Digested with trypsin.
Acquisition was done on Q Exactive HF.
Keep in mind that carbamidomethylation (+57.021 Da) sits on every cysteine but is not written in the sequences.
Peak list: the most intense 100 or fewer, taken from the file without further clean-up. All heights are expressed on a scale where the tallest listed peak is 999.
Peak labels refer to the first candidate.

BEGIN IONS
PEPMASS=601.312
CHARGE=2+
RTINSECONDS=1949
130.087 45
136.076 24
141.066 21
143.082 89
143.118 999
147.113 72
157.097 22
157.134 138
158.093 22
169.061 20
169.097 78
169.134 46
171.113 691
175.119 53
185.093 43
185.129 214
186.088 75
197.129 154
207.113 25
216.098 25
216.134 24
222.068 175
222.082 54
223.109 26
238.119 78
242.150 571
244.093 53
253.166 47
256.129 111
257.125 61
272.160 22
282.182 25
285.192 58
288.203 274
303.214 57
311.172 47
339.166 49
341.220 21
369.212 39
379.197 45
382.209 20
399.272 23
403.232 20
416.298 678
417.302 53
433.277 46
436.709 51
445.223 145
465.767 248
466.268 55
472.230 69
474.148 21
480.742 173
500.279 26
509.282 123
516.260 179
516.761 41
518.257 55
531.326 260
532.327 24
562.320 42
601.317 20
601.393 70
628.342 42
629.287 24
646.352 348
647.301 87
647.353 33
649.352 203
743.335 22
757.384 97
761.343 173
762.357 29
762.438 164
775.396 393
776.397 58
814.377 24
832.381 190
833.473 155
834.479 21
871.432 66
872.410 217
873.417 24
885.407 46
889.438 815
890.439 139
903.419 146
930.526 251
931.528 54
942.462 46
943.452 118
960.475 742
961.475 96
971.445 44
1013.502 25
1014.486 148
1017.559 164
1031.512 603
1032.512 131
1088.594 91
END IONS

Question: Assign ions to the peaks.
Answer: 130.087 y1-NH3, 143.082 int AA, 143.118 a2, 147.113 y1, 158.093 int AN-CO, 171.113 b2, 186.088 int AN, 216.098 int NE-CO, 242.150 b3, 244.093 int NE, 257.125 int AAN, 303.214 y2, 379.197 y6-H2O++, 399.272 y3-NH3, 416.298 y3, 417.302 y3 isotope, 436.709 y7-NH3++, 445.223 y7++, 472.230 y8-NH3++, 474.148 int NEDD, 480.742 y8++, 516.260 y9++, 516.761 y9++ isotope, 531.326 y4, 532.327 y4 isotope, 601.317 prec++, 628.342 y5-H2O, 646.352 y5, 647.353 y5 isotope, 757.384 y6-H2O, 775.396 y6, 776.397 y6 isotope, 871.432 y7-H2O, 872.410 y7-NH3, 873.417 y7-NH3 isotope, 889.438 y7, 890.439 y7 isotope, 942.462 y8-H2O, 943.452 y8-NH3, 960.475 y8, 961.475 y8 isotope, 1013.502 y9-H2O, 1014.486 y9-NH3, 1031.512 y9, 1032.512 y9 isotope

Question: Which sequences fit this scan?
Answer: GLAANEDDLRK
Chance of being right: 99%
Probably mixed in: IASPAISEASKK/2 at m/z 601.34, with 185.129 b2, 272.160 b3, 369.212 b4, 433.277 y4, 562.320 y5, 649.352 y6, 762.438 y7, 833.473 y8, 930.526 y9, 1017.559 y10, 1088.594 y11